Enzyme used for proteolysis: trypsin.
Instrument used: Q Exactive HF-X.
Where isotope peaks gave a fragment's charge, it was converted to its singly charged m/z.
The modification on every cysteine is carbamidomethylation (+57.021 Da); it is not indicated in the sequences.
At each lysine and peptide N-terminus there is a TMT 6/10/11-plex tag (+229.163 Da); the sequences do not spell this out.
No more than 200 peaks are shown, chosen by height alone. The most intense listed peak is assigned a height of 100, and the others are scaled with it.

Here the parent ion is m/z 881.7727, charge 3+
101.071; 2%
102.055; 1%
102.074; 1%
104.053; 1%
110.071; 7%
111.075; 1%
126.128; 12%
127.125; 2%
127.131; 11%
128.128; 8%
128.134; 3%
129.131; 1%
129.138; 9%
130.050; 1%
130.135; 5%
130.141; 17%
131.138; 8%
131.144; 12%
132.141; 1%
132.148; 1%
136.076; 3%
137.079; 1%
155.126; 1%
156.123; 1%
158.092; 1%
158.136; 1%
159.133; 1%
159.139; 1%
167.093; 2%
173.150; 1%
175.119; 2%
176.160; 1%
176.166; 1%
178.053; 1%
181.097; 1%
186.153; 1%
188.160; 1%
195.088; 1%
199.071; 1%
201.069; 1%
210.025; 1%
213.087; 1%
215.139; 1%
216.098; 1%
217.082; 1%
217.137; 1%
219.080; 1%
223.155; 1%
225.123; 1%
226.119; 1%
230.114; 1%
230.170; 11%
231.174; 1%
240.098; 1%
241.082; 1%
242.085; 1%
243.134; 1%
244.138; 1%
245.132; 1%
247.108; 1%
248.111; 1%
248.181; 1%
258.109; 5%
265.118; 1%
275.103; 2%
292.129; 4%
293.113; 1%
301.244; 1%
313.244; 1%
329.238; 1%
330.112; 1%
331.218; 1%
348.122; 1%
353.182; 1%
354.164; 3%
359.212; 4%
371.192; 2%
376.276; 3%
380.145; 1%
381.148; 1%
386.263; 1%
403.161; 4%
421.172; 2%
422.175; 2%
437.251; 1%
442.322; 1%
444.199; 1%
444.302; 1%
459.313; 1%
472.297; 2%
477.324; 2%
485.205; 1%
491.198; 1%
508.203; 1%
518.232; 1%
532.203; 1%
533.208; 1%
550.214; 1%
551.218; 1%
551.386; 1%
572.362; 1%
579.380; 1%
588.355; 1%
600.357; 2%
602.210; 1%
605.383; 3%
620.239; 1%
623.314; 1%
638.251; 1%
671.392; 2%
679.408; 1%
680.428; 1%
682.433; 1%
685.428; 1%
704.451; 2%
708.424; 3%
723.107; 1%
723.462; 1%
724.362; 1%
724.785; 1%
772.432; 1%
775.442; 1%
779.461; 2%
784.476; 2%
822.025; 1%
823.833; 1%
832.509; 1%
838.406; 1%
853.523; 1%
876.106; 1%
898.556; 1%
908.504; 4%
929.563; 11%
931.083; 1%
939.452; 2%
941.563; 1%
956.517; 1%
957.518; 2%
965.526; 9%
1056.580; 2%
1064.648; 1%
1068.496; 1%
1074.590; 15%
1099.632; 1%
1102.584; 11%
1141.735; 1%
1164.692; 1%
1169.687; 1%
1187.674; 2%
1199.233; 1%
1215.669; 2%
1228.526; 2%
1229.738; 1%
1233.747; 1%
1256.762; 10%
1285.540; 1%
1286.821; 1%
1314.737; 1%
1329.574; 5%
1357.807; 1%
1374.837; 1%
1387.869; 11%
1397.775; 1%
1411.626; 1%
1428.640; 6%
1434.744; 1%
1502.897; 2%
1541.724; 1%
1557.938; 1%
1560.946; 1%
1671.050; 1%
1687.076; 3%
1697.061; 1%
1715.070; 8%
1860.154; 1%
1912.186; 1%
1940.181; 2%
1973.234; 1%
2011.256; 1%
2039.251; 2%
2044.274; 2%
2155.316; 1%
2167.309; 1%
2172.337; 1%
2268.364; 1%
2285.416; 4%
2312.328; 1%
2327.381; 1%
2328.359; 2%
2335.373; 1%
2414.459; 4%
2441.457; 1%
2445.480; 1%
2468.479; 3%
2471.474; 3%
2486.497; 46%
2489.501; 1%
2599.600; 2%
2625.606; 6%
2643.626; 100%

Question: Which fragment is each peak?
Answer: 102.055 (E immonium) | 110.071 (H immonium) | 111.075 (H immonium isotope) | 126.128 (reporter) | 127.125 (reporter) | 127.131 (reporter) | 128.128 (reporter) | 128.134 (reporter) | 129.131 (reporter) | 129.138 (reporter) | 130.135 (reporter) | 130.141 (reporter) | 131.138 (reporter) | 131.144 (reporter) | 132.141 (reporter isotope) | 132.148 (reporter isotope) | 136.076 (Y immonium) | 137.079 (Y immonium isotope) | 158.092 (y1-NH3) | 175.119 (y1) | 230.170 (tag ion) | 231.174 (tag ion isotope) | 301.244 (a1) | 329.238 (b1) | 437.251 (y3) | 442.322 (b2) | 551.386 (a3) | 579.380 (b3) | 623.314 (y5) | 680.428 (a4) | 708.424 (b4) | 724.362 (y6) | 779.461 (b5) | 838.406 (y7) | 908.504 (b6) | 939.452 (y8) | 965.526 (b7) | 1068.496 (y9) | 1074.590 (a8) | 1102.584 (b8) | 1187.674 (a9) | 1215.669 (b9) | 1228.526 (y10) | 1314.737 (b10) | 1329.574 (y11) | 1397.775 (b11-H2O) | 1411.626 (y12-NH3) | 1428.640 (y12) | 1541.724 (y13)

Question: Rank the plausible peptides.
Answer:
1. VLHEAEGHIVTCETNTGEVYR (prob. 99%)

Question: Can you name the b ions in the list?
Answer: b1, b2, b3, b4, b5, b6, b7, b8, b9 and b10.